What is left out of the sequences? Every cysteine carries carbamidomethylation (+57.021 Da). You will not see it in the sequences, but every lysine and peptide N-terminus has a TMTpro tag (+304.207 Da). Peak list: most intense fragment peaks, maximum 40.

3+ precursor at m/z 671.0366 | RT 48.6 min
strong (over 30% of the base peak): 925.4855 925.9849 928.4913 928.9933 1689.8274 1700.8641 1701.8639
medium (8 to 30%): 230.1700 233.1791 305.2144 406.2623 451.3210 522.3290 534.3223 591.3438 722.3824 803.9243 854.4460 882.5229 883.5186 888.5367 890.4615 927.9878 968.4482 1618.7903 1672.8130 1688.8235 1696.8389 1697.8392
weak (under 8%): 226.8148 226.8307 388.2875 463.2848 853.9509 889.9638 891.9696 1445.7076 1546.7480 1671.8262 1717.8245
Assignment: TGAGMMDCKK
Certainty: strong
Calculated monoisotopic mass: 2010.0882 Da; Mass error: -0.1 ppm; Matched intensity: 16%; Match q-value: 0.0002; Observed mass: 2010.088 Da; Order not shown by the fragments: M6-D7, C8-K9
Fragment annotation:
305.2144,cleaved tag
406.2623,b1+
451.3210,y1+
463.2848,b2+
522.3290,y3++
534.3223,b3+
591.3438,b4+
722.3824,b5+
968.4482,b7+

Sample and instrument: Protein cleavage by trypsin. Data acquired on Orbitrap Fusion Lumos.